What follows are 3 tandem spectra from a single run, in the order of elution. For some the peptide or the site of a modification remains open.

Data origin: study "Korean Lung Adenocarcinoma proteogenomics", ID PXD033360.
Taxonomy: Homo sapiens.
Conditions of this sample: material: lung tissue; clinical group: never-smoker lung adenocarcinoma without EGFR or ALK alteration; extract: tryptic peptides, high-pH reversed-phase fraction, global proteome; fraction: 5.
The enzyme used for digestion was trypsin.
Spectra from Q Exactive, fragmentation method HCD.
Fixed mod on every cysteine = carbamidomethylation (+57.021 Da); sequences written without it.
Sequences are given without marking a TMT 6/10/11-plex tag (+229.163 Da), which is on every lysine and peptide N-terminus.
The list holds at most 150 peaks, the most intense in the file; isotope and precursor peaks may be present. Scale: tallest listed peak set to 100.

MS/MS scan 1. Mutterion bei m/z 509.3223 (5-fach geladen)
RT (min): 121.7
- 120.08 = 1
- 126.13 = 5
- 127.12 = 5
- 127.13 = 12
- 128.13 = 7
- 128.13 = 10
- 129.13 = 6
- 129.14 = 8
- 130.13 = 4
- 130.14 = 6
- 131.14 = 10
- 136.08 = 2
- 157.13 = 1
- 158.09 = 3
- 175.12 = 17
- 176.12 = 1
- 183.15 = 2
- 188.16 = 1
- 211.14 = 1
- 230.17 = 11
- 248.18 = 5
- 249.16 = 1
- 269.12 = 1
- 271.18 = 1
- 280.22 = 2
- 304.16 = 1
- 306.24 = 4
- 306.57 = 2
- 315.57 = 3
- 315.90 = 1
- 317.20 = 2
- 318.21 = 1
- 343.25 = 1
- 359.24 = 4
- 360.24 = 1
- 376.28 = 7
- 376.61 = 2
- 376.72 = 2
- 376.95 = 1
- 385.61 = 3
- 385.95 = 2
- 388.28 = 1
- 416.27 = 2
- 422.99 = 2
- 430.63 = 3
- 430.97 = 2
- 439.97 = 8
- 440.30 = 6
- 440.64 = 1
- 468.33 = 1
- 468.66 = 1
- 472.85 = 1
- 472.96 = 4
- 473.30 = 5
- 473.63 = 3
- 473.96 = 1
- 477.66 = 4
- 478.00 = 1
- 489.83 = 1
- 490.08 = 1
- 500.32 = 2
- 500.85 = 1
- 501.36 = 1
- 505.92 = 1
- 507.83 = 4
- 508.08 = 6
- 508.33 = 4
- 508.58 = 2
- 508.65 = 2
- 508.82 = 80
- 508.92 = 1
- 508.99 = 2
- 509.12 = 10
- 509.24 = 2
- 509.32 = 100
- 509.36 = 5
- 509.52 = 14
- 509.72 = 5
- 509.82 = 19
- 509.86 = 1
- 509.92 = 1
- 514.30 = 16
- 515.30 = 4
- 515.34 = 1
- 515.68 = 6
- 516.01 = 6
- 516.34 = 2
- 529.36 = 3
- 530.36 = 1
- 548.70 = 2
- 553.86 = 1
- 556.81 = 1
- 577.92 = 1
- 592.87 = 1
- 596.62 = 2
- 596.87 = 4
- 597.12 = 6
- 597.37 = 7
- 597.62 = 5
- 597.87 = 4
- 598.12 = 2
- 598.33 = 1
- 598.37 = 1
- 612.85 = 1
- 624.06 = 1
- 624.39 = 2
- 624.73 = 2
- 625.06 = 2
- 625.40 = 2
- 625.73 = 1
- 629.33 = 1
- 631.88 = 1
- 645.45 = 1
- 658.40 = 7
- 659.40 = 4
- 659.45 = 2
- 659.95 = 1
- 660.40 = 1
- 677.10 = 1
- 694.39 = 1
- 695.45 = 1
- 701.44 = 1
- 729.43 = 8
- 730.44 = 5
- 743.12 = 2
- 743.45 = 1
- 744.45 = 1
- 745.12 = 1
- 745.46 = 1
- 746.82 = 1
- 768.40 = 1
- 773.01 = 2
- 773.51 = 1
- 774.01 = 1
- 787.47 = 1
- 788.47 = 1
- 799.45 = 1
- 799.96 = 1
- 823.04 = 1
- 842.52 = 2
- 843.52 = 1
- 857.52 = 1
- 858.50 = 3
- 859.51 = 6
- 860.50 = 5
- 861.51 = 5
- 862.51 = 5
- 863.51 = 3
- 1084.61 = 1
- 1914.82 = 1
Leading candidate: KKPIYINVIRDPIER via the M+1 peak, probability 0.99
Calculated monoisotopic mass: 2540.5775 Da
Matched intensity: 50%
Bond coverage: 10 of 14
Order taken from the database: K1-K2, P3-I4, I9-R10, P12-I13
Fragment annotation:
  509.32 precursor^5 isotope
  175.12 y(1)
  514.30 y(4)
  509.52 precursor^5 2nd isotope
  127.13 reporter
  230.17 tag ion
  128.13 reporter
  131.14 reporter
  509.12 precursor^5
  129.14 reporter
  439.97 b(5)+++
  128.13 reporter
  130.14 reporter
  516.01 b(7)+++ isotope
  515.68 b(7)+++
  440.30 b(5)+++ isotope
  129.13 reporter
  127.12 reporter
  126.13 reporter
  509.72 precursor^5 3rd isotope
  515.30 y(4) isotope
  130.13 reporter
  477.66 b(6)+++
  385.61 b(4)+++
  315.57 b(2)+++
  158.09 y(1)-NH3
  773.01 b(7)++
  516.34 b(7)+++ 2nd isotope
  385.95 b(4)+++ isotope
  659.45 b(5)++
  548.70 b(8)+++
  136.08 immonium Y
  629.33 y(5)
  315.90 b(2)+++ isotope
  694.39 y(11)++
  773.51 b(7)++ isotope
  577.92 b(4)++
  472.85 b(2)++
  176.12 y(1) isotope
  612.85 y(10)++
  478.00 b(6)+++ isotope
  768.40 y(6)-NH3
  774.01 b(7)++ 2nd isotope
  659.95 b(5)++ isotope
  799.45 y(13)++
  440.64 b(5)+++ 2nd isotope
  746.82 b(13)+++
  304.16 y(2)
  799.96 y(13)++ isotope

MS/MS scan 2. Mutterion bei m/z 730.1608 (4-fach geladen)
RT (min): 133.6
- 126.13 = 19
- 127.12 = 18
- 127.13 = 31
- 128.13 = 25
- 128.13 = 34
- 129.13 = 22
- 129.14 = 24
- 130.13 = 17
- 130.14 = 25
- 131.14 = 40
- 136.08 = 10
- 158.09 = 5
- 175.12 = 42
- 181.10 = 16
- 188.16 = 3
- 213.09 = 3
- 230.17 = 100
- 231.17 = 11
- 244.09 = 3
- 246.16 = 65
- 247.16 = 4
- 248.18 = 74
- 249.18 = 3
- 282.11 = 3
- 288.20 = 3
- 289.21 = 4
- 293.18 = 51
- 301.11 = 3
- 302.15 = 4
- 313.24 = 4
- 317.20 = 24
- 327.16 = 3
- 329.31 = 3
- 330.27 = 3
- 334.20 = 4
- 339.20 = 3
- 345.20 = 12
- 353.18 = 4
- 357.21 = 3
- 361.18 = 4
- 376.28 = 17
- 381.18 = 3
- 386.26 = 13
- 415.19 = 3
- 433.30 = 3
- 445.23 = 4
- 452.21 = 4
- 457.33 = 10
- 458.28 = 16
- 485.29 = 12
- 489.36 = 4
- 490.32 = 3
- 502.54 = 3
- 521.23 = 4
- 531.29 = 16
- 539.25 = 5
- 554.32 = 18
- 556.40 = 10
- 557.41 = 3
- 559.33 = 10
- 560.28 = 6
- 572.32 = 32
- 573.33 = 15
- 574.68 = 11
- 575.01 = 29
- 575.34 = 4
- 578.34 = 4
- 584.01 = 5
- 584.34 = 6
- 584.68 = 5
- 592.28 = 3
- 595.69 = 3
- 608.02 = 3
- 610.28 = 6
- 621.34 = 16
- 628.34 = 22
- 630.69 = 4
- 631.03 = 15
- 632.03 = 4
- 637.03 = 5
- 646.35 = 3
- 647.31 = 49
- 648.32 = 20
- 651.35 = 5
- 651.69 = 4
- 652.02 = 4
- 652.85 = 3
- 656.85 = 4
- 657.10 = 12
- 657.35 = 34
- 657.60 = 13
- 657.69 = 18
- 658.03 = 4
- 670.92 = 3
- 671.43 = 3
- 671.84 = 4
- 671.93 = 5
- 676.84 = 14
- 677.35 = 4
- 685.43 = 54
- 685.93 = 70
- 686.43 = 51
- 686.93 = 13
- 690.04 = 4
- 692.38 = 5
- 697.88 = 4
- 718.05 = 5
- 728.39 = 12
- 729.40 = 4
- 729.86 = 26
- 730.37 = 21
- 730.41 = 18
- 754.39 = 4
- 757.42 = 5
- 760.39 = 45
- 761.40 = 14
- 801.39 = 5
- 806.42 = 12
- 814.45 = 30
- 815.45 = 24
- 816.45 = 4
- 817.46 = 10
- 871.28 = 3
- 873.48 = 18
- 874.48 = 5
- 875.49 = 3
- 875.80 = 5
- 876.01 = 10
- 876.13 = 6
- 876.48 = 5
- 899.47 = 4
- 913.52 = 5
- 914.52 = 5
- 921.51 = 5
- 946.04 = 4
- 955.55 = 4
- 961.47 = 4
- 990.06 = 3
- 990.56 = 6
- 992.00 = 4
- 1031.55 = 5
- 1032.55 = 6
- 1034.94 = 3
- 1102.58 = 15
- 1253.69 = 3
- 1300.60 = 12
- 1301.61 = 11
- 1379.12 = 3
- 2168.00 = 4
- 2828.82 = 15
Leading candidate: SPASIEVVKPM[+15.9949]EAASAILSQADAR via the M+2 peak, probability 0.85; else SPASIEVVKP[+15.9949]MEAASAILSQADAR via the M+2 peak, probability 0.05
Same sequence; the site is what is uncertain.
Calculated monoisotopic mass: 2914.5840 Da
Matched intensity: 56%
Bond coverage: 15 of 23
Order taken from the database: P2-A3, I5-E6, V8-K9, P10-A13, S15-A16, Q20-A21
Fragment annotation under the best match:
  230.17 tag ion
  685.93 b(9)++ isotope
  246.16 y(2)
  685.43 b(9)++
  686.43 b(9)++ 2nd isotope
  647.31 y(6)
  760.39 y(7)
  175.12 y(1)
  131.14 reporter
  128.13 reporter
  572.32 b(4)
  127.13 reporter
  814.45 b(6)
  130.14 reporter
  128.13 reporter
  129.14 reporter
  815.45 b(6) isotope
  317.20 b(1)
  129.13 reporter
  648.32 y(6) isotope
  126.13 reporter
  554.32 b(4)-H2O
  873.48 y(8)
  127.12 reporter
  130.13 reporter
  181.10 y(3)++
  1102.58 y(11)
  573.33 b(4) isotope
  761.40 y(7) isotope
  386.26 a(2)
  686.93 b(9)++ 3rd isotope
  485.29 b(3)
  231.17 tag ion isotope
  556.40 int(VVK)
  560.28 y(5)
  1032.55 y(10) isotope
  1031.55 y(10)
  158.09 y(1)-NH3
  913.52 b(7)
  874.48 y(8) isotope
  914.52 b(7) isotope
  289.21 a(1)
  816.45 b(6) 2nd isotope
  247.16 y(2) isotope
  361.18 y(3)
  415.19 y(4)-NH3
  875.49 y(8) 2nd isotope
  557.41 int(VVK) isotope

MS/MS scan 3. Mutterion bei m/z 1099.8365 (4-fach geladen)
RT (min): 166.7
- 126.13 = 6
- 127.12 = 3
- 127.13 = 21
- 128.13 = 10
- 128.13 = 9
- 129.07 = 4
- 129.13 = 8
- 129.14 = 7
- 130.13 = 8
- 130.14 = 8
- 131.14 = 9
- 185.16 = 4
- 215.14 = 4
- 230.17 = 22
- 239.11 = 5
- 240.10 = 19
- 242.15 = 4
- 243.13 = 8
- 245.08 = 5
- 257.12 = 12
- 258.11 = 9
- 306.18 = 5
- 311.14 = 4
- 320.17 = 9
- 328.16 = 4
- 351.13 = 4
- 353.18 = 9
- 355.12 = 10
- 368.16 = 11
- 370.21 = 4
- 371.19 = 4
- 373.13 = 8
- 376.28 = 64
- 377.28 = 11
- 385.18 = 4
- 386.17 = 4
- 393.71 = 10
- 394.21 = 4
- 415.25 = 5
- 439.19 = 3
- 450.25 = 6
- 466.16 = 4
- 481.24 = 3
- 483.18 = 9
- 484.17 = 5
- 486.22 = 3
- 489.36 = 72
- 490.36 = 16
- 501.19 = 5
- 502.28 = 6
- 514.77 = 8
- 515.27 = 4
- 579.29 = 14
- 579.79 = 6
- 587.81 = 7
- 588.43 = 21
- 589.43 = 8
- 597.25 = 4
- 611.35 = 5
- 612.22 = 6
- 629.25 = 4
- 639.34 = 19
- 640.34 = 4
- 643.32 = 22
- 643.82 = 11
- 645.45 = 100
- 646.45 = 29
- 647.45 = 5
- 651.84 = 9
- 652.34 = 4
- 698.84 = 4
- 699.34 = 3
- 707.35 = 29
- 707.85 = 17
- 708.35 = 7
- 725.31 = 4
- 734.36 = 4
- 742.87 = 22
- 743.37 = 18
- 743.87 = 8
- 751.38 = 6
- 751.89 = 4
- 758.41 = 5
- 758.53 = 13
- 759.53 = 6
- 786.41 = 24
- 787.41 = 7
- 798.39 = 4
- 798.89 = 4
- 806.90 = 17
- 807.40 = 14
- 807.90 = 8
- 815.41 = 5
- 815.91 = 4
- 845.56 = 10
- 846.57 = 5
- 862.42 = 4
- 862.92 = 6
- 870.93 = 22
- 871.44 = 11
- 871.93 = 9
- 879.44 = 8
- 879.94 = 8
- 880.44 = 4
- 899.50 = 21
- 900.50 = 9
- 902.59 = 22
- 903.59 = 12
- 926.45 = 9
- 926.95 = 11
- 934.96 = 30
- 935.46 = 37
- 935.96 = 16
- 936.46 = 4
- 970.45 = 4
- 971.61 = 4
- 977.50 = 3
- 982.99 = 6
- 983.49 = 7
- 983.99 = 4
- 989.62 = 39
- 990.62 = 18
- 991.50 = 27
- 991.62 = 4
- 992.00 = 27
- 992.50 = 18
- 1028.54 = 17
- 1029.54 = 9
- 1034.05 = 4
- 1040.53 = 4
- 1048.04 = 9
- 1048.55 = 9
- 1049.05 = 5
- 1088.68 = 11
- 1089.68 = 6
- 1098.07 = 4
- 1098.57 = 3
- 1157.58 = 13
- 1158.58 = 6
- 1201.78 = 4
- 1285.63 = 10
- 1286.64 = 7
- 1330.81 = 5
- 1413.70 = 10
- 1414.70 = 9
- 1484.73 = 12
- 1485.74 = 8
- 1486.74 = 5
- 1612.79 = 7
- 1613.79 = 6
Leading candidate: ANSHFIEEQQAQQQLIVEQQDEQLELVSGSIGVLK via the M+2 peak, probability 0.80; else ANSHFIEEQQAQQQLIVEQQ[+0.9840]DEQLELVSGSIGVLK via the M+1 peak, probability 0.10; else ANSHFIEEQQAQQQLIVEQ[+0.9840]QDEQLELVSGSIGVLK via the M+1 peak, probability 0.10
The extra dalton could be deamidation or an isotope peak.
Fragment annotation under the best match:
  645.45 y(4)
  489.36 y(2)
  376.28 y(1)
  989.62 y(8)
  935.46 b(14)++ isotope
  934.96 b(14)++
  707.35 b(10)++
  646.45 y(4) isotope
  992.00 b(15)++ isotope
  991.50 b(15)++
  786.41 b(5)
  902.59 y(7)
  643.32 b(9)++
  230.17 tag ion
  870.93 b(13)++
  742.87 b(11)++
  899.50 b(6)
  588.43 y(3)
  127.13 reporter
  240.10 int(EQ-H2O)
  639.34 b(4)
  992.50 b(15)++ 2nd isotope
  990.62 y(8) isotope
  743.37 b(11)++ isotope
  1028.54 b(7)
  806.90 b(12)++
  707.85 b(10)++ isotope
  935.96 b(14)++ 2nd isotope
  490.36 y(2) isotope
  807.40 b(12)++ isotope
  579.29 b(8)++
  1157.58 b(8)
  758.53 y(5)
  257.12 int(QQ)
  1484.73 b(11)
  903.59 y(7) isotope
  1088.68 y(9)
  926.95 b(14)-NH3++ isotope
  377.28 y(1) isotope
  368.16 int(EQQ-H2O)
  643.82 b(9)++ isotope
  845.56 y(6)
  128.13 reporter
  393.71 b(5)++
  1285.63 b(9)
  355.12 int(QDE-H2O)
  1413.70 b(10)
  128.13 reporter
  1029.54 b(7) isotope
  1048.04 b(16)++
  131.14 reporter
  900.50 b(6) isotope
  320.17 b(4)++
  1048.55 b(16)++ isotope
  926.45 b(14)-NH3++
  1414.70 b(10) isotope
  258.11 int(EQ)
  353.18 int(EQL-H2O)
  130.13 reporter
  807.90 b(12)++ 2nd isotope
  130.14 reporter
  243.13 int(IE)
  514.77 b(7)++
  373.13 int(QDE)
  743.87 b(11)++ 2nd isotope
  1485.74 b(11) isotope
  129.13 reporter
  589.43 y(3) isotope
  787.41 b(5) isotope
  1612.79 b(12)
  1286.64 b(9) isotope
  983.49 b(15)-NH3++ isotope
  708.35 b(10)++ 2nd isotope
  129.14 reporter
  450.25 b(6)++
  1089.68 y(9) isotope
  982.99 b(15)-NH3++
  502.28 b(3)
  1613.79 b(12) isotope
  1158.58 b(8) isotope
  862.92 b(13)-NH3++ isotope
  759.53 y(5) isotope
  126.13 reporter
  579.79 b(8)++ isotope
  846.57 y(6) isotope
  611.35 a(4)
  415.25 b(2)
  1049.05 b(16)++ 2nd isotope
  1330.81 y(11)
  647.45 y(4) 2nd isotope
  1486.74 b(11) 2nd isotope
  501.19 int(EQQD)
  758.41 a(5)
  245.08 int(DE)
  862.42 b(13)-NH3++
  936.46 b(14)++ 3rd isotope
  991.62 y(8) 2nd isotope
  215.14 int(IE-CO)
  734.36 b(11)-NH3++
  1201.78 y(10)
  386.17 int(EQQ)
  515.27 b(7)++ isotope
  242.15 int(QL)
  385.18 int(QQQ)
  371.19 int(EQL)
  640.34 b(4) isotope
  394.21 b(5)++ isotope
  798.89 b(12)-NH3++ isotope
  971.61 y(8)-H2O
  983.99 b(15)-NH3++ 2nd isotope
  370.21 int(QQL)
  328.16 int(QQA)
  798.39 b(12)-NH3++
  698.84 b(10)-NH3++
  699.34 b(10)-NH3++ isotope
  486.22 int(DEQL)
  127.12 reporter